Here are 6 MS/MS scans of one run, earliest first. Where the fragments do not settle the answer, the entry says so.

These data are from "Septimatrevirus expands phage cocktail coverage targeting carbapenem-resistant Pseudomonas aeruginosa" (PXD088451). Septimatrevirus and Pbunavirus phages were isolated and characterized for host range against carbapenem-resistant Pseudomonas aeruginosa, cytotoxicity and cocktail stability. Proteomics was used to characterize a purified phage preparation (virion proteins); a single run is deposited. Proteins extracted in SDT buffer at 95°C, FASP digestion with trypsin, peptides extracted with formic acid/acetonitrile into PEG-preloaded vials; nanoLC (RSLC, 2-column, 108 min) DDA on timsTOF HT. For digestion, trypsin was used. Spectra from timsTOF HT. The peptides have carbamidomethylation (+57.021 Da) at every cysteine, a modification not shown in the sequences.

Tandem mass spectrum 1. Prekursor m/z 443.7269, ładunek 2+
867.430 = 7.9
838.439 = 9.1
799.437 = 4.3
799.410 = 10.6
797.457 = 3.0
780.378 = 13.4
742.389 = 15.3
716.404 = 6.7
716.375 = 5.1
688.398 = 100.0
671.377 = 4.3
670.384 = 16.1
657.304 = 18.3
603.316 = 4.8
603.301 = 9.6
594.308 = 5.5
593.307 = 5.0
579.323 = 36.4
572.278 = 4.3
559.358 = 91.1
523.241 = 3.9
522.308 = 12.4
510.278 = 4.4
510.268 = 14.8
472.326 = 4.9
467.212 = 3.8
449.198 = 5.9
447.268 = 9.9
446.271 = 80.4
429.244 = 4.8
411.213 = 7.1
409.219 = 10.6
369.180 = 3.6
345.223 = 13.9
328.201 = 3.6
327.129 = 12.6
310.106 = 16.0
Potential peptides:
* SGYGLAYR, probability 0.90
Precursor error: +5.4 ppm
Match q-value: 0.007
Measured neutral mass: 885.439 Da
Matched peaks: y(3) (409.219) | y(4) (522.308) | y(5) (579.323) | y(6) (742.389) | y(7) (799.410)

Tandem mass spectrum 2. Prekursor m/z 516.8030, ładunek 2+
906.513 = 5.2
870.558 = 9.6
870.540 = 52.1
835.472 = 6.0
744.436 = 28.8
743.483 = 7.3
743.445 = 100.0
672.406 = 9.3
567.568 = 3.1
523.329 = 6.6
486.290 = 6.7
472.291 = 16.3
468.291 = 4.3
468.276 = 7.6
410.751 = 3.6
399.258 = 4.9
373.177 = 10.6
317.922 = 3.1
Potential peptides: no confident match
Measured neutral mass: 1031.591 Da

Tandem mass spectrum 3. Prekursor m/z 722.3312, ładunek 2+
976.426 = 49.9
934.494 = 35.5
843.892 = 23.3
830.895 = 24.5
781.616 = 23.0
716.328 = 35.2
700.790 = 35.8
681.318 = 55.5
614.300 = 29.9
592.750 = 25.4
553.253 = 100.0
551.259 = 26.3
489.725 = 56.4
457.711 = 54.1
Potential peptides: unidentified
Measured neutral mass: 1442.648 Da

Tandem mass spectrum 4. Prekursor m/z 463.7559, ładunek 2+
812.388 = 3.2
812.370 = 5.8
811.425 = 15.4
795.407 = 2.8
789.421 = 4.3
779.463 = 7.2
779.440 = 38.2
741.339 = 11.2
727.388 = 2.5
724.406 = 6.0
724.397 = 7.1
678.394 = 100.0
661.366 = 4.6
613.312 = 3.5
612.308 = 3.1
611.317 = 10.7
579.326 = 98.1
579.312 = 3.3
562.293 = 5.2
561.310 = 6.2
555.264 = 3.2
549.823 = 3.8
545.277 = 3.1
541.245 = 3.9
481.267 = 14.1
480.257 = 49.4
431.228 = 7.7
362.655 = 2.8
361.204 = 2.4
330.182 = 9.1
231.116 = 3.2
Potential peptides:
* FTVVGTFR, probability 0.85
Precursor error: -5.3 ppm
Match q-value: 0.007
Measured neutral mass: 925.497 Da
Matched peaks: y(4) (480.257) | y(5) (579.326) | y(6) (678.394) | y(7) (779.440) | y(5)-H2O (561.310) | y(5)-NH3 (562.293) | y(6)-NH3 (661.366) | b(2)-H2O (231.116) | b(3)-H2O (330.182)

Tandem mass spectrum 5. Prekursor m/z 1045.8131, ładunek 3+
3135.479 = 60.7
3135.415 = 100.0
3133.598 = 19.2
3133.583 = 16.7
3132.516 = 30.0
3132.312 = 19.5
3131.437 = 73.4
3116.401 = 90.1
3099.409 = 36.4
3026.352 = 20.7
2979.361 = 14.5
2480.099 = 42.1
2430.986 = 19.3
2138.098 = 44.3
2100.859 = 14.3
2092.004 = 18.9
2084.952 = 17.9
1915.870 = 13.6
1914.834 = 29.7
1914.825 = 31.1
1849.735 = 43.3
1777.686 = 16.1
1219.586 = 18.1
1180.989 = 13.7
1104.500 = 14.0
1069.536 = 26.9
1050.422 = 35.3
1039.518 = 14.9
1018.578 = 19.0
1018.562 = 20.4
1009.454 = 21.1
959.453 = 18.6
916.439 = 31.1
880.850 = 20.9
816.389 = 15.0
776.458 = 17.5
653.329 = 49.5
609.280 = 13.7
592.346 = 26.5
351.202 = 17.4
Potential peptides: none found
Measured neutral mass: 3134.417 Da

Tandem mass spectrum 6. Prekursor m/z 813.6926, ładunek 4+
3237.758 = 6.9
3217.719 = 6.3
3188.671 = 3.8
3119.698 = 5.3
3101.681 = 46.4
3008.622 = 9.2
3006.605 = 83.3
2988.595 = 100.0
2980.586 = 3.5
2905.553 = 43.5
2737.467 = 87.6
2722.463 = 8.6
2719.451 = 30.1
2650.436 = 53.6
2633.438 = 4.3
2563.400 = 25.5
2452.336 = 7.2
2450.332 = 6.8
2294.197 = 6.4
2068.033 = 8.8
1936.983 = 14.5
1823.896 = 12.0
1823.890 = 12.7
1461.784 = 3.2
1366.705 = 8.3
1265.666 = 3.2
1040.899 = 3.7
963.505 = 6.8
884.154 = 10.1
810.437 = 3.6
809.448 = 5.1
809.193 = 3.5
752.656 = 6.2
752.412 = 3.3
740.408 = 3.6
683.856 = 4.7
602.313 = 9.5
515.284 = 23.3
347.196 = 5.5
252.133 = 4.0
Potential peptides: no confident match
Measured neutral mass: 3250.741 Da